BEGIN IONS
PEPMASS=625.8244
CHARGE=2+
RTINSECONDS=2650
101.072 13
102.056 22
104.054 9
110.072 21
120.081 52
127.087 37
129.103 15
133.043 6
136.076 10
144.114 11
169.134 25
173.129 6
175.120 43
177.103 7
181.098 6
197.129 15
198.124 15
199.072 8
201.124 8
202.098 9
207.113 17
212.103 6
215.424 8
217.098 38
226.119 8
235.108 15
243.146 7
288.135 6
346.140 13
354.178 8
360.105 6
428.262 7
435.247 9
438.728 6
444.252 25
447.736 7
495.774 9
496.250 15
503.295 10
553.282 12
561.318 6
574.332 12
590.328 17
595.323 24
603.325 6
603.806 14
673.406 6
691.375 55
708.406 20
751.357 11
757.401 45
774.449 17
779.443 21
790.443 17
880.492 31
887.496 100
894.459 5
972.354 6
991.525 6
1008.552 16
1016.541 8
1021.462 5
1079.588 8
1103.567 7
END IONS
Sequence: FSEPVTSNTLR
Confidence: secure, 99%
Formula: C54H87N15O19
Precursor mass error: +3.2 ppm
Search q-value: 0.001
From protein: A-type ATP synthase subunit A (atpA, Q6LYE7)
Protein positions: 397-407
Organism: Methanococcus maripaludis
Observed mass: 1249.634 Da
Peak annotations: y(1) 175.120, y(4) 503.295, y(5) 590.328, y(6) 691.375, y(7) 790.443, y(8) 887.496, y(8)^2 444.252, y(9) 1016.541, y(10) 1103.567, b(2) 235.108, y(8)-H2O^2 435.247, b(2)-H2O 217.098, b(3)-H2O 346.140, a(2) 207.113, int. PV-CO 169.134, int. VT-CO 173.129, int. PV 197.129, int. VT 201.124, immonium E 102.056, immonium F 120.081

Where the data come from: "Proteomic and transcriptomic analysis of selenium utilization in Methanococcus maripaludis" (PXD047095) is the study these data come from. Species of origin: Methanococcus maripaludis. Cell pellets lysed in urea/thiourea, reduced with DTT, alkylated with iodoacetamide, trypsin digested, ZipTip C18 desalted; nanoLC on Acclaim PepMap C18 with label-free DDA on a Q Exactive HF via NanoMate. Recorded for this sample: strain: JJ (DSM 2067); genome: CP026606; material: cells; medium: McSe medium. Protease for the digest: trypsin. Precursors were fragmented using HCD.